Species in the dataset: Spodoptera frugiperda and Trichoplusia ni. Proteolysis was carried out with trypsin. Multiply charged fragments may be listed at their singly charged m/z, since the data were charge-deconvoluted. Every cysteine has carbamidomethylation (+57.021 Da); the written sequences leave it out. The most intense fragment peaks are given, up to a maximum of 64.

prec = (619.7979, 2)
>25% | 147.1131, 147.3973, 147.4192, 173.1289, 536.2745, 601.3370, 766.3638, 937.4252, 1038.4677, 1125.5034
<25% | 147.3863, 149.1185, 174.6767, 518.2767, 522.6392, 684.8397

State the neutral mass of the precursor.
Subtract 1.00728 from the m/z and multiply the result by 2: 1237.581 Da.

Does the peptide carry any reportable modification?
No modification to report.

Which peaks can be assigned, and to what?
147.1131 = y1 | 536.2745 = y4 | 766.3638 = y6 | 937.4252 = y8 | 1038.4677 = y9 | 1125.5034 = y10 | 173.1289 = a2

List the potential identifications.
LSTGNTEPEYK (secure)

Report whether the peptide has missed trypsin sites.
No site was missed.

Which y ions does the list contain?
y1, y4, y6, y8, y9 and y10.

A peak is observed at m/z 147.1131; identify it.
m/z 147.1131 is due to y1, that is, the last residue (K), charge 1+.